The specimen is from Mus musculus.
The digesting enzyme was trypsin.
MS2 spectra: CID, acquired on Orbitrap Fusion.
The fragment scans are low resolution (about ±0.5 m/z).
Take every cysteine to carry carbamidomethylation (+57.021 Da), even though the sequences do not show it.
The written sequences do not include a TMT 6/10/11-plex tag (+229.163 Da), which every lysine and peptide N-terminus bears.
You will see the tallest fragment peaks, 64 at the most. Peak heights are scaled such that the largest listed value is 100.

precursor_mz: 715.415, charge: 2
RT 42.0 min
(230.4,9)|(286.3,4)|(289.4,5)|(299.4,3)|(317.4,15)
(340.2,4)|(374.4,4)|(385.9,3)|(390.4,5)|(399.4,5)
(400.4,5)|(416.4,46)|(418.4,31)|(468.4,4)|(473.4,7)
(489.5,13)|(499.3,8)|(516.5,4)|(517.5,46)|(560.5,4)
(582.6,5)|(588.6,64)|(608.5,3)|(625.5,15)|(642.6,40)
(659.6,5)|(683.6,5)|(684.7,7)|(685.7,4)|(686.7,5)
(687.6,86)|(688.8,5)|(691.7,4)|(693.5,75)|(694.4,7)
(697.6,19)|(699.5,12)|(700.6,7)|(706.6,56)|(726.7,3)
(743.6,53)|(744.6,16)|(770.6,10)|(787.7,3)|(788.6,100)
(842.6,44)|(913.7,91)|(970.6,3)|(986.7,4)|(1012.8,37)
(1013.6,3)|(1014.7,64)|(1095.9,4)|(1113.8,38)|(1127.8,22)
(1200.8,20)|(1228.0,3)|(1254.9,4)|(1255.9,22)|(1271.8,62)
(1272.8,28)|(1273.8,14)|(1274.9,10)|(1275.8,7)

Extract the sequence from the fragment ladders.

The precursor's neutral mass is 1428.815 Da, given m/z 715.415 and charge 2+.

y ions read from the C-terminal end; the starting point is water plus a proton (19.018):
y ion 416.4: +397.4 = a gap (residues unknown)
y ion 642.6: +226.2 = possibly E + P, or L/I + L/I
y ion 743.6: +101.0 = T
y ion 842.6: +99.0 = V
y ion 913.7: +71.1 = A
y ion 1012.8: +99.1 = V
y ion 1113.8: +101.0 = T
MH+ exceeds the last y ion by 316.0, corresponding to S with the terminal +229.16

b-ion series, N-terminus onward, starting at 1.007 (a proton):
b1 317.4: +316.4 = S with the terminal +229.16
b2 418.4: +101.0 = T
b3 517.5: +99.1 = V
b4 588.6: +71.1 = A
b5 687.6: +99.0 = V
b6 788.6: +101.0 = T
b8 1014.7: +226.1 = possibly E + P, or L/I + L/I
b9 1127.8: +113.1 = L/I
b10 1255.9: +128.1 = Q
Spacing between the final b ion and MH+ minus water: 155.9 = R

So far the sequence reads STVAVT(226.1 Da)LQR, with masses in place of the unread parts. Read L as L or I.

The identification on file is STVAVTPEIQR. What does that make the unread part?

PE accounts for the 226.1 gap (calc. 226.095).
Its calculated mass is 1428.814 Da, and the precursor gives 1428.815.

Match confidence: 0.99
Annotated peaks: 416.4 [y3+] | 642.6 [y5+] | 743.6 [y6+] | 842.6 [y7+] | 913.7 [y8+] | 1012.8 [y9+] | 1113.8 [y10+] | 317.4 [b1+] | 418.4 [b2+] | 517.5 [b3+] | 588.6 [b4+] | 687.6 [b5+] | 788.6 [b6+] | 1014.7 [b8+] | 1127.8 [b9+] | 1255.9 [b10+] | 286.3 [y2-NH3+] | 399.4 [y3-NH3+] | 625.5 [y5-NH3+] | 1095.9 [y10-H2O+] | 770.6 [b6-H2O+] | 289.4 [a1+] | 390.4 [a2+] | 489.5 [a3+] | 560.5 [a4+] | 659.6 [a5+] | 986.7 [a8+] | 706.6 [parent-H2O++] | 744.6 [y6+ isotope] | 1013.6 [y9+ isotope]